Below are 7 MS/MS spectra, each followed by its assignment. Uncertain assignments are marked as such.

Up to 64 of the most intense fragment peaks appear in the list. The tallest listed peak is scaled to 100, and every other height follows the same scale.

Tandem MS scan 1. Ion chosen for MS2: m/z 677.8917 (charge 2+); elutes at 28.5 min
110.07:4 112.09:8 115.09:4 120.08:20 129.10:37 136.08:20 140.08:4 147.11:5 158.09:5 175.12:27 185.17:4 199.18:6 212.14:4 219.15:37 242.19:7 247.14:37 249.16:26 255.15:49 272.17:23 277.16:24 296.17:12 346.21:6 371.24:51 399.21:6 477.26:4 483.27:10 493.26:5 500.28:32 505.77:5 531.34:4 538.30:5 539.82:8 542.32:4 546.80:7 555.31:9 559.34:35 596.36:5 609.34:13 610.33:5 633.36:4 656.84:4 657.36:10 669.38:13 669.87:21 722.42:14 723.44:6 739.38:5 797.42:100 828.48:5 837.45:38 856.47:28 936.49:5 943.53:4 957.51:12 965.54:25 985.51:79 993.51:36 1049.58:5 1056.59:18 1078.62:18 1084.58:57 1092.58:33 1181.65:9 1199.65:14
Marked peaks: y1+ +R 175.12, y4+ +YVT 538.30, y5+ +A 609.34, y6+ +I 722.42, y7+ +D 837.45, y8+ +K 965.54, y8++ 483.27, y9+ +L 1078.62, y9++ 539.82, y10++ +L 596.36, b2+ +YL 277.16, b5+ +LKD 633.36, y1-NH3+ 158.09, a2+ 249.16, precursor-NH3++ 669.38, imm(R-NH3) 112.09, imm(Y) 136.08
ID: YLLKDIAYVTR
Certainty: 99%
Bonds covered: 8 of 10; Measured neutral mass: 1353.769 Da; Stretches of unproven order: Y8-T10

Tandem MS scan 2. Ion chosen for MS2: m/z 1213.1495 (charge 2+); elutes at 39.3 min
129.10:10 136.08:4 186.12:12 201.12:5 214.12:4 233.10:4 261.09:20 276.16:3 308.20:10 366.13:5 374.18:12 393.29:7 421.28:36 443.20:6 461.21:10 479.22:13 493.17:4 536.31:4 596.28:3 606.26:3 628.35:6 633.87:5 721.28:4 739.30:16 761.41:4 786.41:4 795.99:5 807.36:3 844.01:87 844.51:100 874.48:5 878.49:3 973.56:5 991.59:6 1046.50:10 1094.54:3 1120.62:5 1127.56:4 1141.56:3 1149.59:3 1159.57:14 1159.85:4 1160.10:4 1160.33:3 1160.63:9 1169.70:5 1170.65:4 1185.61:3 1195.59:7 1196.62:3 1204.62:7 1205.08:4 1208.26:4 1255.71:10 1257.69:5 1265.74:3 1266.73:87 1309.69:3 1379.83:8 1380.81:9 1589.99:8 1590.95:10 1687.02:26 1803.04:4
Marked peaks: y2+ +EK 276.16, y6+ 761.41, y8+ +VL 973.56, y11+ +PPV 1266.73, y11++ 633.87, y12+ +I 1379.83, y15+ +PPI 1687.02, y15++ 844.01, b2+ +ME 261.09, b3+ +L 374.18, b4+ +S 461.21, b6+ +YD 739.30, b10+ 1159.57, y1-H2O+ 129.10, b4-H2O+ 443.20, b5-H2O+ 606.26, b6-H2O+ 721.28, b10-H2O+ 1141.56, a2+ 233.10, int(LS) 201.12, int(PPI) 308.20, int(SYD) 366.13, int(PPII) 421.28, int(LSYD) 479.22, imm(Y) 136.08, y15++ isotope 844.51
ID: MELSYDPPIIPPVVLKDEIEK
Certainty: 99%
Bonds covered: 9 of 20; Measured neutral mass: 2424.284 Da; Stretches of unproven order: M1-E2, Y5-D6, P7-I9, P11-V13, V14-L15, K16-I19, E20-K21

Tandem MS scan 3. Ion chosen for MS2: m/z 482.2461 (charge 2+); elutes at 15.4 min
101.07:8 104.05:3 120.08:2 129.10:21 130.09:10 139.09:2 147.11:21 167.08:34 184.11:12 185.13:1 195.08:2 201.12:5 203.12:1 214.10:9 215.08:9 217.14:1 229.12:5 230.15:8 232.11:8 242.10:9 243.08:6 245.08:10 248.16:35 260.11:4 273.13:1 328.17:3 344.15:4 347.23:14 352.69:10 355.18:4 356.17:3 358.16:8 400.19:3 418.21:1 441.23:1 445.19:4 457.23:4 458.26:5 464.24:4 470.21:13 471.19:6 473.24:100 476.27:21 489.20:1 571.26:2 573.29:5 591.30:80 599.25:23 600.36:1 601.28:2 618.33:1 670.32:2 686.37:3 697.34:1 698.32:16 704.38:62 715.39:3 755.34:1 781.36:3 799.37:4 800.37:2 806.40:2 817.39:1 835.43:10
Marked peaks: y1+ +K 147.11, y2+ +T 248.16, y3+ +V 347.23, y4+ +E 476.27, y5+ +D 591.30, y6+ +I 704.38, y6++ 352.69, y7+ +M 835.43, y7++ 418.21, b2+ +QM 260.11, y1-H2O+ 129.10, y1-NH3+ 130.09, y2-H2O+ 230.15, y4-H2O+ 458.26, y5-H2O+ 573.29, y6-H2O+ 686.37, b2-H2O+ 242.10, b2-NH3+ 243.08, b3-H2O+ 355.18, b3-NH3+ 356.17, b4-H2O+ 470.21, b4-NH3+ 471.19, b5-H2O+ 599.25, b6-H2O+ 698.32, b7-H2O+ 799.37, a1+ 101.07, a2+ 232.11, precursor-H2O++ 473.24, int(VT) 201.12, int(ID) 229.12, int(DE) 245.08, int(DEV) 344.15, int(IDE) 358.16, int(DEVT) 445.19, int(IDEV) 457.23, int(MIDE) 489.20, imm(M) 104.05
ID: QMIDEVTK
Certainty: 99%
Bonds covered: 7 of 7; Measured neutral mass: 962.478 Da; Stretches of unproven order: none

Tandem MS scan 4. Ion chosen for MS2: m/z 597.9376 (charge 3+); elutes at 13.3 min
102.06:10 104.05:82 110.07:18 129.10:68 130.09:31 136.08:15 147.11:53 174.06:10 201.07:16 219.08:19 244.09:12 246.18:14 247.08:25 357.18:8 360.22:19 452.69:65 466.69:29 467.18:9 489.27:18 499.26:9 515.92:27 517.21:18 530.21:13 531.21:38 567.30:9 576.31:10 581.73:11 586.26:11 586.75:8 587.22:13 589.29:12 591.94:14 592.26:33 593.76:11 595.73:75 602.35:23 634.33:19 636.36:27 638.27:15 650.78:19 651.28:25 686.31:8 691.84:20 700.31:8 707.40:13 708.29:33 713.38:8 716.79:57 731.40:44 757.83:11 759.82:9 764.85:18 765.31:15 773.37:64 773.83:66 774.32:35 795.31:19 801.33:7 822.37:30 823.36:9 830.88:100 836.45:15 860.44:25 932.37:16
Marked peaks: y1+ +K 147.11, y2+ +V 246.18, y3+ +N 360.22, y4+ +E 489.27, y5+ +I 602.35, y6+ +E 731.40, y7+ +E 860.44, y8++ +H 499.26, y10++ +RN 634.33, y11++ +D 691.84, y12++ +Y 773.37, y12+++ 515.92, y13++ +D 830.88, b2+ +MD 247.08, b6+ 795.31, b7+ +H 932.37, b7++ 466.69, b8++ +E 531.21, b9++ +E 595.73, b11++ +IE 716.79, y1-H2O+ 129.10, y1-NH3+ 130.09, y6-H2O+ 713.38, y13-NH3++ 822.37, b9-NH3++ 587.22, b11-NH3++ 708.29, b12-NH3++ 765.31, a2+ 219.08, precursor-H2O+++ 591.94, precursor-NH3+++ 592.26, int(EN) 244.09, int(IEN) 357.18, imm(E) 102.06, imm(M) 104.05, imm(H) 110.07, imm(Y) 136.08
ID: MDYDRNHEEIENVK
Certainty: 99%
Bonds covered: 12 of 13; Measured neutral mass: 1790.791 Da; Stretches of unproven order: R5-N6

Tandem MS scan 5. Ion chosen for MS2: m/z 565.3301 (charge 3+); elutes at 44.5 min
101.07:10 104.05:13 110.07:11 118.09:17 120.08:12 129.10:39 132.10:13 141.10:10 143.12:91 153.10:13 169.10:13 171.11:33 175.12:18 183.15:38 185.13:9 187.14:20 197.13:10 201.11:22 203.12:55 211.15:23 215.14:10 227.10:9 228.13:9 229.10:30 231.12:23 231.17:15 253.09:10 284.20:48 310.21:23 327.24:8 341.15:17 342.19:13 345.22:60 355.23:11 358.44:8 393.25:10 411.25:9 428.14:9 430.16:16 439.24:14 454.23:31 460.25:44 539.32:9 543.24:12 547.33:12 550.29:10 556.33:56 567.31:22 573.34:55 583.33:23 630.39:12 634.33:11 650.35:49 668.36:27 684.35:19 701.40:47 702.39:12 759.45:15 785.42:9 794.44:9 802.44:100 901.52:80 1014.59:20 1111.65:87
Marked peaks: y1+ +R 175.12, y3+ +GL 345.22, y4+ +D 460.25, y5+ +L 573.34, y6+ +Q 701.40, y7+ +T 802.44, y8+ +V 901.52, y9+ +I 1014.59, y10+ +P 1111.65, y10++ 556.33, b2+ +GI 171.11, b3+ +L 284.20, b4+ +A 355.23, b6+ +PM 583.33, y7-NH3+ 785.42, y10-H2O++ 547.33, b2-H2O+ 153.10, a2+ 143.12, a4+ 327.24, int(AP-CO) 141.10, int(AP) 169.10, int(PI-CO) 183.15, int(LA) 185.13, int(PM-CO) 201.11, int(PI) 211.15, int(PM) 229.10, int(PIV) 310.21, int(MPI) 342.19, int(PMPI) 439.24, int(PIVTQ) 539.32, imm(Q) 101.07, imm(M) 104.05
ID: GILAPMPIVTQLDGLR
Certainty: 50%
Other possibilities: GLLAPMPIVTQLDGLR, 50%
Measured neutral mass: 1692.968 Da

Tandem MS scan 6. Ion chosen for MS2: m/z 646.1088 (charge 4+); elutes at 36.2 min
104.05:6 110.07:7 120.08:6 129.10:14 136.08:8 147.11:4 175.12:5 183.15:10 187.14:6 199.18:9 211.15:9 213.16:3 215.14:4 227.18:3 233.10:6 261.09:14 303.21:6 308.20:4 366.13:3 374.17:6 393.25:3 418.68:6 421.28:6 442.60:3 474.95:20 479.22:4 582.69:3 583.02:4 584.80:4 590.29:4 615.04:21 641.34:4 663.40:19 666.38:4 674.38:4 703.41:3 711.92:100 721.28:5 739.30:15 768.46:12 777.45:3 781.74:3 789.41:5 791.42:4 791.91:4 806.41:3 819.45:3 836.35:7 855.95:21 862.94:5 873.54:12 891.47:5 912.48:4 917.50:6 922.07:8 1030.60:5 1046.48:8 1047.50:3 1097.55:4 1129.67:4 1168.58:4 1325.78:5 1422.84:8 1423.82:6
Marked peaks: y1+ +R 175.12, y2+ +K 303.21, y5+ +EIE 674.38, y6+ +D 789.41, y7+ +K 917.50, y8+ +L 1030.60, y9+ +V 1129.67, y11+ +PV 1325.78, y11++ 663.40, y11+++ 442.60, y12+ +P 1422.84, y12++ 711.92, y12+++ 474.95, y13++ +I 768.46, y15++ +PI 873.54, y15+++ 582.69, y16++ +P 922.07, y16+++ 615.04, b2+ +ME 261.09, b3+ +L 374.17, b6+ +SYD 739.30, b7+ +P 836.35, b9+ +PI 1046.48, y12-NH3++ 703.41, b6-H2O+ 721.28, a2+ 233.10, int(PI-CO) 183.15, int(II-CO) 199.18, int(PI) 211.15, int(VL) 213.16, int(II) 227.18, int(PPI) 308.20, int(SYD) 366.13, int(PPVV) 393.25, int(PPII) 421.28, int(LSYD) 479.22, imm(M) 104.05, imm(Y) 136.08, y15+++ isotope 583.02
ID: MELSYDPPIIPPVVLKDEIEKR
Certainty: 99%
Bonds covered: 14 of 21; Measured neutral mass: 2580.406 Da; Stretches of unproven order: M1-E2, S4-D6, P8-I9, P12-V13, E18-E20

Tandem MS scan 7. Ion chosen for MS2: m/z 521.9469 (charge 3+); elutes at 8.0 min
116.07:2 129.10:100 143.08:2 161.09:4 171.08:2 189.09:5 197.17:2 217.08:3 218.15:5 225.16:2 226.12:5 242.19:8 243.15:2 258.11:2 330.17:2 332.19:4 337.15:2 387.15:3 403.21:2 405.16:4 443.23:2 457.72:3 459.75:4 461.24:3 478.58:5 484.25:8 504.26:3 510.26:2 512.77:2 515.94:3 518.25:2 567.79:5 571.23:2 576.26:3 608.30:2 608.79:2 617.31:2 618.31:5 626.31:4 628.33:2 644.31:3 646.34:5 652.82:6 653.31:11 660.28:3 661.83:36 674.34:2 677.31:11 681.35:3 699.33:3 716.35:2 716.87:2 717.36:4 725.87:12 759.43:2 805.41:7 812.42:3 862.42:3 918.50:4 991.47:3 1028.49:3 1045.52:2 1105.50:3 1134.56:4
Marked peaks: y2+ +KA 218.15, y3+ +N 332.19, y4+ +E 461.24, y5+ +D 576.26, y6+ +T 677.31, y7+ +K 805.41, y7++ 403.21, y8+ +L 918.50, y8++ 459.75, y10+ +SE 1134.56, y10++ 567.79, y11++ +T 618.31, y12++ +S 661.83, y13++ +K 725.87, y13+++ 484.25, b2+ +LK 242.19, b6+ 646.34, b7+ +L 759.43, y4-H2O+ 443.23, y6-NH3+ 660.28, y12-H2O++ 652.82, y12-NH3++ 653.31, y13-H2O++ 716.87, y13-NH3++ 717.36, b2-NH3+ 225.16, b6-H2O+ 628.33, precursor-H2O+++ 515.94, int(ST-CO) 161.09, int(ST-H2O) 171.08, int(ST) 189.09, int(SE) 217.08, int(NK) 243.15, int(SEL) 330.17, int(STSE) 405.16
ID: LKSTSELKTDENKA
Certainty: 99%
Bonds covered: 11 of 13; Measured neutral mass: 1562.819 Da; Stretches of unproven order: S5-E6, K13-A14

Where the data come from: The study's record names Nitratidesulfovibrio vulgaris str. Hildenborough and Methanococcus maripaludis S2. Sample details: treatment: monoculture; material: whole cells; medium: CCMA medium, anaerobic, 37 °C; time: stationary phase. Digestion: trypsin. Acquisition: HCD on Orbitrap Exploris 480.